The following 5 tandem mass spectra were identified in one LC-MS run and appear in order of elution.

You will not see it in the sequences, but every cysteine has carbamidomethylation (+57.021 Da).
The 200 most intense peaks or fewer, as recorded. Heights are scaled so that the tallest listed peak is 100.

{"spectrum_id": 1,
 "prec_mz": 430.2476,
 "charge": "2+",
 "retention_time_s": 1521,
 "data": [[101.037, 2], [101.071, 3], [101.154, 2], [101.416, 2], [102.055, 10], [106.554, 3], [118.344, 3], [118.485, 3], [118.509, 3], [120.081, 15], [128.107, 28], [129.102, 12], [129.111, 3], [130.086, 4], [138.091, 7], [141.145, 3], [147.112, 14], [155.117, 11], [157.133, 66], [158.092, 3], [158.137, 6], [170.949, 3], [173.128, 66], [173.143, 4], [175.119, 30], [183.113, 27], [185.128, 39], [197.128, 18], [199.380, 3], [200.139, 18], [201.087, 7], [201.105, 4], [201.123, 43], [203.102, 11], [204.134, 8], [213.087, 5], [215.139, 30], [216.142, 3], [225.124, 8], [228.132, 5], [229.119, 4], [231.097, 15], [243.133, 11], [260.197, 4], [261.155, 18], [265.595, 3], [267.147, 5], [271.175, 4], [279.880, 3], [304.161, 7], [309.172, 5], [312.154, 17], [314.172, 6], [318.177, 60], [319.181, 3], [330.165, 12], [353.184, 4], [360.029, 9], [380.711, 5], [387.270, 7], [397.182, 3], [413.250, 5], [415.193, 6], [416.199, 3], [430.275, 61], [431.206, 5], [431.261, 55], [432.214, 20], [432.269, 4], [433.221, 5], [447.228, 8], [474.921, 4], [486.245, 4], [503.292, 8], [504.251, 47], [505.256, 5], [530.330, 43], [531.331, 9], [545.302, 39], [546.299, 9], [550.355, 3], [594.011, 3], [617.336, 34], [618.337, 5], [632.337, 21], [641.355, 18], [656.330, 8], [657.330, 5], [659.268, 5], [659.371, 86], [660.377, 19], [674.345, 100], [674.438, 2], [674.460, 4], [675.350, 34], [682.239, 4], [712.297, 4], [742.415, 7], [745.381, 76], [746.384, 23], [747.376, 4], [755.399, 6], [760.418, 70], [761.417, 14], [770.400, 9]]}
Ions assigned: 659.371 [y7], 760.418 [y8], 173.128 [a2], 318.177 [y4], 201.123 [b2], 530.330 [y6], 183.113 [b2-H2O], 660.377 [y7 13C], 641.355 [y7-H2O], 261.155 [y3], 312.154 [b3-H2O], 761.417 [y8 13C], 147.112 [y1], 129.102 [y1-H2O], 330.165 [b3], 102.055 [immonium E], 531.331 [y6 13C], 204.134 [y2], 742.415 [y8-H2O], 228.132 [internal LGG], 380.711 [y8++], 130.086 [y1-NH3], 319.181 [y4 13C]
Leading candidate: VTEVLGGGK (confidence 0.99)
Protein match: Ribonuclease (AXG93_1027s1120, A0A176W327) | Position in protein: 747-755 | Protein's organism: Marchantia polymorpha

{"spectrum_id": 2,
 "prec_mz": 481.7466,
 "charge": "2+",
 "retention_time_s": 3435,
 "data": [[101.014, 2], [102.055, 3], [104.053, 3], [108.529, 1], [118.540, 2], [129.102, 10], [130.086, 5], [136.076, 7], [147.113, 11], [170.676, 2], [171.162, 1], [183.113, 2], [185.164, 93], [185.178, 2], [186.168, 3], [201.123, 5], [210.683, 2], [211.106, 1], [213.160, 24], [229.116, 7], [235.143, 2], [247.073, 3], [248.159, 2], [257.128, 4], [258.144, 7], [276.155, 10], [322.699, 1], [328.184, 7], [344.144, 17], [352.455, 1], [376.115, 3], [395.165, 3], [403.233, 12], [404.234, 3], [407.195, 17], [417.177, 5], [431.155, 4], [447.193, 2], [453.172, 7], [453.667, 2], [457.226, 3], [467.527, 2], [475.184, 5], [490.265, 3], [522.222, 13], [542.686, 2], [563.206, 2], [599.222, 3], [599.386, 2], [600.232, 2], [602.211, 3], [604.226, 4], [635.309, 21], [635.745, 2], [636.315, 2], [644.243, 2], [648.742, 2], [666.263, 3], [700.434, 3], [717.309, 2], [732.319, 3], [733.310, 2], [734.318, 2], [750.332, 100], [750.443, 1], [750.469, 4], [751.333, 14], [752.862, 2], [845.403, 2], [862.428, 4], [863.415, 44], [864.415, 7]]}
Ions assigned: 750.332 [y6], 185.164 [a2], 863.415 [y7], 213.160 [b2], 635.309 [y5], 344.144 [internal DLD], 407.195 [y3], 751.333 [y6 13C], 522.222 [y4], 147.113 [y1], 276.155 [y2], 129.102 [y1-H2O], 864.415 [y7 13C], 229.116 [internal LD], 258.144 [y2-H2O], 328.184 [b3], 130.086 [y1-NH3], 201.123 [internal LD-CO], 475.184 [internal DLDM], 186.168 [a2 13C], 376.115 [internal DME], 247.073 [internal DM], 732.319 [y6-H2O], 102.055 [immonium E], 104.053 [immonium M], 457.226 [internal LDLD], 845.403 [y7-H2O], 636.315 [y5 13C], 733.310 [y6-NH3], 734.318 [y6-NH3 13C]
Leading candidate: VLDLDMEK (confidence 0.99)
Protein match: acetyl-CoA C-acyltransferase (AXG93_4085s1170, A0A176WKD8) | Position in protein: 438-445 | Protein's organism: Marchantia polymorpha

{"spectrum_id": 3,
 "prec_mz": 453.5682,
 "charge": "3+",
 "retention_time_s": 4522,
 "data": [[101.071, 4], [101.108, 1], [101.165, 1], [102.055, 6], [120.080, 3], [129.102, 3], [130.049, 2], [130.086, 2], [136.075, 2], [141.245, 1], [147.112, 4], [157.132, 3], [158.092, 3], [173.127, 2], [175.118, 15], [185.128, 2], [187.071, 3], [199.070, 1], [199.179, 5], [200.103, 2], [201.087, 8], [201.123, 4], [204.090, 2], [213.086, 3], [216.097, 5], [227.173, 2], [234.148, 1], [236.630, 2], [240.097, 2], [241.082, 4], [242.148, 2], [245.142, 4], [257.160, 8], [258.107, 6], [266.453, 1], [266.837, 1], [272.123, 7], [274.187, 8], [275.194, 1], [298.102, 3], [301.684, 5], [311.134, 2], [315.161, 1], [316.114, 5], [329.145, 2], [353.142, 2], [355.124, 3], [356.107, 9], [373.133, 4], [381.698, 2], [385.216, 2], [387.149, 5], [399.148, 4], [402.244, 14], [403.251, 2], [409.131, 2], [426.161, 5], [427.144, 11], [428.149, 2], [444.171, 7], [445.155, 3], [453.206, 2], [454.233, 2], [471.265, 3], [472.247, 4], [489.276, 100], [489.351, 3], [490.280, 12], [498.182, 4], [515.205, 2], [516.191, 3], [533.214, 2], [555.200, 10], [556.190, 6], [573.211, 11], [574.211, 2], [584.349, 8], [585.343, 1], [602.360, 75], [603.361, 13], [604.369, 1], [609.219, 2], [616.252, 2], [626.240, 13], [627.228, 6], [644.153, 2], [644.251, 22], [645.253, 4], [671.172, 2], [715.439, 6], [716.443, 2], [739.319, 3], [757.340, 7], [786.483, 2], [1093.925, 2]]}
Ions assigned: 489.276 [y4], 602.360 [y5], 644.251 [b6], 175.118 [y1], 402.244 [y3], 603.361 [y5 13C], 626.240 [b6-H2O], 490.280 [y4 13C], 427.144 [b4-NH3], 573.211 [b5], 555.200 [b5-H2O], 356.107 [b3-NH3], 584.349 [y5-H2O], 257.160 [y2-NH3], 201.087 [internal AE], 274.187 [y2], 444.171 [b4], 757.340 [b7], 272.123 [internal AEA], 556.190 [b5-NH3], 102.055 [immonium E], 258.107 [b2], 627.228 [b6-NH3], 715.439 [y6], 387.149 [internal DAEA], 216.097 [internal SQ], 316.114 [internal EDA], 199.179 [internal LL-CO], 301.684 [y5++], 426.161 [b4-H2O], 645.253 [b6 13C], 241.082 [b2-NH3], 101.071 [a1], 373.133 [b3], 201.123 [internal LS], 472.247 [y4-NH3], 245.142 [y4++], 355.124 [b3-H2O], 157.132 [internal AL-CO], 445.155 [internal EDAE], 471.265 [y4-H2O], 158.092 [y1-NH3], 739.319 [b7-H2O], 187.071 [internal DA], 298.102 [internal EDA-H2O], 173.127 [internal LS-CO], 786.483 [y7], 227.173 [internal LL], 385.216 [y3-NH3], 428.149 [b4-NH3 13C], 240.097 [b2-H2O], 716.443 [y6 13C], 236.630 [y4-NH3++], 403.251 [y3 13C], 616.252 [a6], 185.128 [internal AL], 574.211 [b5 13C], 604.369 [y5 13C2]
Leading candidate: QEDAEALLSQVR (confidence 0.99)

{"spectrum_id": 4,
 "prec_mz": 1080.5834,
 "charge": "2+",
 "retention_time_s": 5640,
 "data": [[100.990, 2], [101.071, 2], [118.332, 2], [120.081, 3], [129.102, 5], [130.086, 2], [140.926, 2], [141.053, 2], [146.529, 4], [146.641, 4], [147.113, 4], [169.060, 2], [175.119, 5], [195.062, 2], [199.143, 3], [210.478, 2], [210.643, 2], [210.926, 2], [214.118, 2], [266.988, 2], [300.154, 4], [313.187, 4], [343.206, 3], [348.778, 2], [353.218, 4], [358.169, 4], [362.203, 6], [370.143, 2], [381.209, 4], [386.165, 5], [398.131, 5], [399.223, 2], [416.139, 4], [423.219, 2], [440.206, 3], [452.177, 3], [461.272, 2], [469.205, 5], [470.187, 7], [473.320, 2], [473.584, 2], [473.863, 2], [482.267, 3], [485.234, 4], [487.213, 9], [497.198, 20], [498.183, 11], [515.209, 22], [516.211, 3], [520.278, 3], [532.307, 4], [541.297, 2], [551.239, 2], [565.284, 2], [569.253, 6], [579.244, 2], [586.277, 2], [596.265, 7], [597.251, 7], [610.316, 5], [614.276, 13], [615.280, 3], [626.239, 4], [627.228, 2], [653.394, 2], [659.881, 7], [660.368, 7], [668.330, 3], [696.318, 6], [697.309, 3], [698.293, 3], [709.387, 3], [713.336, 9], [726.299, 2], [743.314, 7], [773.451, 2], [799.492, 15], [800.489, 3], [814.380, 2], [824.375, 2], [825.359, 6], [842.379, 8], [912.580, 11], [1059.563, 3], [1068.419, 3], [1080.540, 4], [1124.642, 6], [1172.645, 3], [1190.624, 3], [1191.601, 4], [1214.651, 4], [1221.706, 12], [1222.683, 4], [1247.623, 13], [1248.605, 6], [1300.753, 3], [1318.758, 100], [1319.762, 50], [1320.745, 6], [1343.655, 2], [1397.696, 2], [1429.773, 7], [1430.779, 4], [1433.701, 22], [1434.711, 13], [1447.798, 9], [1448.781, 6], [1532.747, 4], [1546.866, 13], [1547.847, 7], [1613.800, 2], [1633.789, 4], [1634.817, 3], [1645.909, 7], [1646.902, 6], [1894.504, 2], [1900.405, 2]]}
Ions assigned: 1318.758 [y12], 1319.762 [y12 13C], 515.209 [b5], 497.198 [b5-H2O], 799.492 [y7], 614.276 [b6], 1546.866 [y14], 1221.706 [y11], 498.183 [b5-NH3], 912.580 [y8], 487.213 [a5], 713.336 [b7], 1447.798 [y13], 842.379 [b8], 597.251 [b6-NH3], 596.265 [b6-H2O], 1429.773 [y13-H2O], 659.881 [y12++], 1645.909 [y15], 825.359 [b8-NH3], 696.318 [b7-NH3], 1124.642 [y10], 1646.902 [y15 13C], 398.131 [b4-H2O], 386.165 [internal GDNV], 129.102 [y1-H2O], 147.113 [y1], 1430.779 [y13-H2O 13C], 313.187 [internal NVV], 416.139 [b4], 1300.753 [y12-H2O], 800.489 [y7 13C], 615.280 [b6 13C], 520.278 [internal PPPDI], 516.211 [b5 13C], 199.143 [internal VV], 824.375 [b8-H2O], 586.277 [a6], 130.086 [y1-NH3], 1343.655 [b13-H2O], 423.219 [internal VEPP], 214.118 [internal NV], 169.060 [b2-H2O]
Leading candidate: EGDNVVVEPPPDIPSLLELK (confidence 0.90)

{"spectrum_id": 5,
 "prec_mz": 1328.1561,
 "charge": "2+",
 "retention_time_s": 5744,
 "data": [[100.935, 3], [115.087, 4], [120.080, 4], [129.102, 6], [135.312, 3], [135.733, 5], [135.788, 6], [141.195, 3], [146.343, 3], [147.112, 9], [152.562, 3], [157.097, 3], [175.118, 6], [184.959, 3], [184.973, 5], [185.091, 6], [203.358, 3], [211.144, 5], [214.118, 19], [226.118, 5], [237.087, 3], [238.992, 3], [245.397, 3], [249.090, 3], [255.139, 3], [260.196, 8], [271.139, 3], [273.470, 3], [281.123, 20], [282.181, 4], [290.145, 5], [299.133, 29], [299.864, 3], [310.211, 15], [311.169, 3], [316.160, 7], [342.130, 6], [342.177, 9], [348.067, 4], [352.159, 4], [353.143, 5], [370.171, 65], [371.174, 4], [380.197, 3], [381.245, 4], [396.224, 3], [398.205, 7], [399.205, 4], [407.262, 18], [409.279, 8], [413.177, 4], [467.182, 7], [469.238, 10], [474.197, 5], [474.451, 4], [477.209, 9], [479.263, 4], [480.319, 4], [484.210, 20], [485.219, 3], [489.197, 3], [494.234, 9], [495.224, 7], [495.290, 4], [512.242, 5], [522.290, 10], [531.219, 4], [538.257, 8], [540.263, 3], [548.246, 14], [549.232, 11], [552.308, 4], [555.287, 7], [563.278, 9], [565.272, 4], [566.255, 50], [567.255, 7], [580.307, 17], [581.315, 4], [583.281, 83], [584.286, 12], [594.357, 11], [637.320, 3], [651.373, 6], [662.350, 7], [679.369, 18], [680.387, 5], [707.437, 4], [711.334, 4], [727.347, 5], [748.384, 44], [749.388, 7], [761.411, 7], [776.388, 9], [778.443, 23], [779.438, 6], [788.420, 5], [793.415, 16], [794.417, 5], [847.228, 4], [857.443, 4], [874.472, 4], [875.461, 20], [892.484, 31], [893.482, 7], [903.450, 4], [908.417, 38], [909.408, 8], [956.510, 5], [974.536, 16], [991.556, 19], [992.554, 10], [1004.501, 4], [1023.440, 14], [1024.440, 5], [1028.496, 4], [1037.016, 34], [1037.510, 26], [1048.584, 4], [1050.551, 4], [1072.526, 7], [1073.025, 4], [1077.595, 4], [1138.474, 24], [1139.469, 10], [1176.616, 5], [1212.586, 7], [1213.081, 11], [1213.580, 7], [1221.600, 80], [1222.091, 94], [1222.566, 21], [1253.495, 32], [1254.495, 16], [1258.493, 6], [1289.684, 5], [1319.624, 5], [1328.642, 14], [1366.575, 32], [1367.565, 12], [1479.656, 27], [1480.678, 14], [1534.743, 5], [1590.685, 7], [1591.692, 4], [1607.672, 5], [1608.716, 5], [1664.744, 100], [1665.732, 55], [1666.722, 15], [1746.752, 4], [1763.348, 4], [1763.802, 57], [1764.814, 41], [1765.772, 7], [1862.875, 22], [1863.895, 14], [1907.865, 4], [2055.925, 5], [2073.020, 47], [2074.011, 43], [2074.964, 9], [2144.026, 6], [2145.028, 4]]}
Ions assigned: 1664.744 [y14], 583.281 [b6], 1221.600 [y22++], 370.171 [internal PSNA], 1763.802 [y15], 566.255 [b6-NH3], 2073.020 [y18], 748.384 [y6], 2074.011 [y18 13C], 1764.814 [y15 13C], 908.417 [y7], 1037.016 [y18++], 1366.575 [y11], 1253.495 [y10], 892.484 [b9], 299.133 [internal NPS], 1479.656 [y12], 1037.510 [y18++ 13C], 1138.474 [y9], 1862.875 [y16], 875.461 [b9-NH3], 281.123 [internal NPS-H2O], 214.118 [b2], 991.556 [b10], 407.262 [y3], 580.307 [internal PSNAPL], 1254.495 [y10 13C], 974.536 [b10-NH3], 793.415 [b8], 310.211 [internal PLV], 1023.440 [y8], 584.286 [b6 13C], 594.357 [internal PLVVGQ], 1213.081 [y22-NH3++], 522.290 [y4], 992.554 [b10 13C], 1139.469 [y9 13C], 776.388 [b8-NH3], 147.112 [y1], 494.234 [b5-H2O], 260.196 [y2], 409.279 [internal PLVV], 1072.526 [y19++], 495.224 [b5-NH3], 555.287 [a6], 1213.580 [y22-NH3++ 13C], 749.388 [y6 13C], 893.482 [b9 13C], 1212.586 [y22-H2O++], 567.255 [b6-NH3 13C], 1590.685 [y13-NH3], 398.205 [b4], 185.091 [internal PS], 2144.026 [y19], 129.102 [y1-H2O], 342.130 [internal PED], 794.417 [b8 13C], 1319.624 [parent-NH3++], 1176.616 [b12], 211.144 [internal PL], 1024.440 [y8 13C], 512.242 [b5], 371.174 [internal PSNA 13C], 2145.028 [y19 13C], 1591.692 [y13-NH3 13C], 1073.025 [y19++ 13C], 120.080 [immonium F], 874.472 [b9-H2O], 282.181 [internal APL], 565.272 [b6-H2O], 1048.584 [b11], 581.315 [internal PSNAPL 13C], 413.177 [internal NPSN], 1028.496 [y18-NH3++], 399.205 [b4 13C], 380.197 [b4-H2O], 157.097 [internal VG], 311.169 [b3], 396.224 [internal NAPL], 489.197 [internal PEDF]
Leading candidate: VNPSNAPLVVGQLLDDDCPEDFIK (confidence 0.99)
Protein match: Clathrin heavy chain (AXG93_2402s1260, A0A176VTJ1) | Position in protein: 821-844 | Protein's organism: Marchantia polymorpha

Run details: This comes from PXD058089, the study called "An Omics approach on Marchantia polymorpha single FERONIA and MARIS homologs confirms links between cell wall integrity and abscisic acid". Taxon: Marchantia polymorpha. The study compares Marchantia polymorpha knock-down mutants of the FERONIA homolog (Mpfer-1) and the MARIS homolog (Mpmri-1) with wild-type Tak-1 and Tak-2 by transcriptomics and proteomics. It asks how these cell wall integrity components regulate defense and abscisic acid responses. Recorded for this sample: run type: fraction series; material: thallus with rhizoids; pooled conditions: Tak-1, Tak-2, Mpfer-1, Mpmri-1; extract: strong cation exchange fractionation; fraction: SCX fraction 5. Cleavage enzyme: trypsin. These are HCD spectra acquired on Q Exactive Plus.